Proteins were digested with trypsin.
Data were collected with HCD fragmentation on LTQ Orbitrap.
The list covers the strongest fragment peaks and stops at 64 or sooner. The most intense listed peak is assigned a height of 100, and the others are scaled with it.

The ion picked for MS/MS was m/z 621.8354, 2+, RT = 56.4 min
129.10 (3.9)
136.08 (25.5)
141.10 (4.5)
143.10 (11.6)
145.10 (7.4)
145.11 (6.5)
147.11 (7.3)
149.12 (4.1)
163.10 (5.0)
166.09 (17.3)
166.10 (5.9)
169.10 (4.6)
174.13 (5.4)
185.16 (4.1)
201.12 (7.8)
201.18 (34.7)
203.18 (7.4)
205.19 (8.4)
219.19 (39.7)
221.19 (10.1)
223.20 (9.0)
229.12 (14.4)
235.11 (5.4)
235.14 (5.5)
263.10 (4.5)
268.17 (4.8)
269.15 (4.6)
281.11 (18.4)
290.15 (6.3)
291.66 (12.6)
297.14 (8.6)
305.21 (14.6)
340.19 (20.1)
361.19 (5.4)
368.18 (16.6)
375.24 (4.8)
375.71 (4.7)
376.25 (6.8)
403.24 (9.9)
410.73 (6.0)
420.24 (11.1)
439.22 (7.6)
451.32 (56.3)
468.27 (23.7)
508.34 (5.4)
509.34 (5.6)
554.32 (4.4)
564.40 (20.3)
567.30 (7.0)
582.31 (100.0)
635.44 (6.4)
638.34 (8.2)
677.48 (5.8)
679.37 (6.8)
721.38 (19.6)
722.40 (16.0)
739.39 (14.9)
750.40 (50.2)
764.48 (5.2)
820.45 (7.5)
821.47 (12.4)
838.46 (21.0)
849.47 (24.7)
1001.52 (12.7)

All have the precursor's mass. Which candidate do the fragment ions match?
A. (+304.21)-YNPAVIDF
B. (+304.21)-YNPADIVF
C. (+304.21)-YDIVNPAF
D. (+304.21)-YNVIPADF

A, namely (+304.21)-YNPAVIDF.

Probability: 0.99
Ion assignments:
mz,ion
136.08,imm Y
166.09,y1
263.10,y2-H2O
268.17,internal PAV
281.11,y2
305.21,cleaved tag
468.27,b1
554.32,a2
582.31,b2
679.37,b3
750.40,b4
821.47,a5
849.47,b5